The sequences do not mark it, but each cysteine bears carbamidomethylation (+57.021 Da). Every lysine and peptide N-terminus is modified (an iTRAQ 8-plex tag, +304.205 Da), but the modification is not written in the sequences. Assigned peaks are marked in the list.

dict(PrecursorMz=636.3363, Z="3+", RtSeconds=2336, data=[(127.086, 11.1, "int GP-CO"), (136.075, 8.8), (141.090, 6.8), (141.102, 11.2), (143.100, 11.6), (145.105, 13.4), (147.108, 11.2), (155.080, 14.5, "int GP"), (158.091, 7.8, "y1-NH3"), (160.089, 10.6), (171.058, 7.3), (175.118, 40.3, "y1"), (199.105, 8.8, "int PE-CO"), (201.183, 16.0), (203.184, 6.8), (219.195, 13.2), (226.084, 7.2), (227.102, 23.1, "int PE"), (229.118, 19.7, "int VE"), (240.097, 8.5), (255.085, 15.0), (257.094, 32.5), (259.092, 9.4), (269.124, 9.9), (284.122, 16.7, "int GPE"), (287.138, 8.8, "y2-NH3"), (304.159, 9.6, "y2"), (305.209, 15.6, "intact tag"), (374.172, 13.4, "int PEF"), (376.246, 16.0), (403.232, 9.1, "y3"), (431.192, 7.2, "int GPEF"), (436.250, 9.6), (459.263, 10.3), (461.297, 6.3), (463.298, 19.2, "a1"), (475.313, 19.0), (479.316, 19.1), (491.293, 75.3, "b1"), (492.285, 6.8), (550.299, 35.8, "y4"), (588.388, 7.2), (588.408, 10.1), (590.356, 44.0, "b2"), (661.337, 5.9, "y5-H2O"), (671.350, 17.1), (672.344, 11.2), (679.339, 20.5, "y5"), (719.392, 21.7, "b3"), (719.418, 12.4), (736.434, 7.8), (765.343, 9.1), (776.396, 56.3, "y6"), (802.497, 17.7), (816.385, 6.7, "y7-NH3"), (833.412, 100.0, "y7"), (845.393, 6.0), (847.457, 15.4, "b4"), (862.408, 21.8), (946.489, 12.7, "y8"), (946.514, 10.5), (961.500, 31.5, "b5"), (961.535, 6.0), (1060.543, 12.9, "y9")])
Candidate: WVEQNLGPEFVER
Confidence: confident
Formula: C80[13C]7H131N22[15N]O25 | Mass error: -1.1 ppm | Explained intensity: 61% | Backbone bonds with an ion: 12 of 12 | Species: Mus musculus | Neutral mass: 1905.987 Da | Residues whose order the peaks leave open: none

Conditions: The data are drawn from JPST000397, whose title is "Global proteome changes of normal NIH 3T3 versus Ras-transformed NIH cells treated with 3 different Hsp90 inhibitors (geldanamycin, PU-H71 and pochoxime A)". Taxon: Mus musculus. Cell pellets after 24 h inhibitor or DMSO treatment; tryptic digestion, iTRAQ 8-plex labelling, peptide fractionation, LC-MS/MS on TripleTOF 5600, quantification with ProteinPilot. Experimental condition: material: cultured fibroblast cells; time: 24 h treatment; medium: DMEM with 10% fetal bovine serum; mixed in run: normal NIH-3T3 and Ras-transformed NIH-3T3 cells treated with vehicle (DMSO), geldanamycin, PU-H71 or pochoxime A. Digestion protease: trypsin. Acquired on TripleTOF 5600.